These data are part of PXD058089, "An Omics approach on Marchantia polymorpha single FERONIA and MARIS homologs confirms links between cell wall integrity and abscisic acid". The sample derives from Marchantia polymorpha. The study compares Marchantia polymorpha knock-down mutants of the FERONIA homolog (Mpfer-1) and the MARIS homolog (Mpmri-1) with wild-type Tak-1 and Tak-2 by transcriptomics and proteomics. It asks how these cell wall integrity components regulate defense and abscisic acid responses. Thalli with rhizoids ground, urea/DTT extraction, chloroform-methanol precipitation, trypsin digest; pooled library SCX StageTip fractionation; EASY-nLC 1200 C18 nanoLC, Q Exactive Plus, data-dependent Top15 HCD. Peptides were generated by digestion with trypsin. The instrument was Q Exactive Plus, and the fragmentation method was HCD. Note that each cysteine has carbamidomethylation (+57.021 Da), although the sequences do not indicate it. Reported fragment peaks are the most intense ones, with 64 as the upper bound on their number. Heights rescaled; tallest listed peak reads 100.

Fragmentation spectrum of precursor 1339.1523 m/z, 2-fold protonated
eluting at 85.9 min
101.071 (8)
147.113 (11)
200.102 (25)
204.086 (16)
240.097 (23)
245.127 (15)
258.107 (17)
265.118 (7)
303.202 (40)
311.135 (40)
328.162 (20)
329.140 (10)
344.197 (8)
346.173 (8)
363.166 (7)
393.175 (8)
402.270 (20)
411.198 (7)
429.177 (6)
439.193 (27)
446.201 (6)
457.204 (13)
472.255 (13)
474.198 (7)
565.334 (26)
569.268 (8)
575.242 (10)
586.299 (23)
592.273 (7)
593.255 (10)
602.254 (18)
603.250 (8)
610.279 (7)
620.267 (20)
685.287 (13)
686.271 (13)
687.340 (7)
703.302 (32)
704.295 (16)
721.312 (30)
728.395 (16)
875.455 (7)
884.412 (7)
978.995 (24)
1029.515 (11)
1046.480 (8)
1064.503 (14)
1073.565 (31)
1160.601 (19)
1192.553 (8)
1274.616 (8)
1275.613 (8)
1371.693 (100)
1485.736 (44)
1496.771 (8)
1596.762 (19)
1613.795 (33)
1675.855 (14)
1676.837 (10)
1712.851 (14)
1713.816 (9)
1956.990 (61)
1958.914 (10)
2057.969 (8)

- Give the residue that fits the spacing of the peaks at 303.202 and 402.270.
  Gap: 99.068 | Match: valine (V) | Residue mass: 99.068

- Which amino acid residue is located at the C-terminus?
  Lysine (K)

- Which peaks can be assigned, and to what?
  - y1 +K, 147.113
- y3 +GV, 303.202
- y4 +V, 402.270
- y5 +Y, 565.334
- y6 +Y, 728.395
- y9 +PTF, 1073.565
- y10 +S, 1160.601
- y12 +PN, 1371.693
- y13 +N, 1485.736
- y14 +Q, 1613.795
- y15 +V, 1712.851
- y17 +PF, 1956.990
- y17(2+), 978.995
- y18(2+) +T, 1029.515
- b2 +EQ, 258.107
- b3 +A, 329.140
- b4 +Q, 457.204
- b5 +Y, 620.267
- b6 +T, 721.312
- b9 +PFV, 1064.503
- b10 +Q, 1192.553
- y14-17, 1596.762
- b2-18, 240.097
- b3-18, 311.135
- b4-18, 439.193
- b5-18, 602.254
- b6-18, 703.302
- b6-17, 704.295
- a5, 592.273
- internal-QA, 200.102
- internal-PF, 245.127
- internal-YT, 265.118
- internal-QAQ, 328.162
- internal-PFV, 344.197
- internal-TPF, 346.173
- internal-AQY, 363.166
- internal-QYT, 393.175
- internal-PFVQ, 472.255
- internal-PFVQN, 586.299
- immonium Q, 101.071

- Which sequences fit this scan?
  EQAQYTPFVQNPNSPTFYYVGVK, 0.99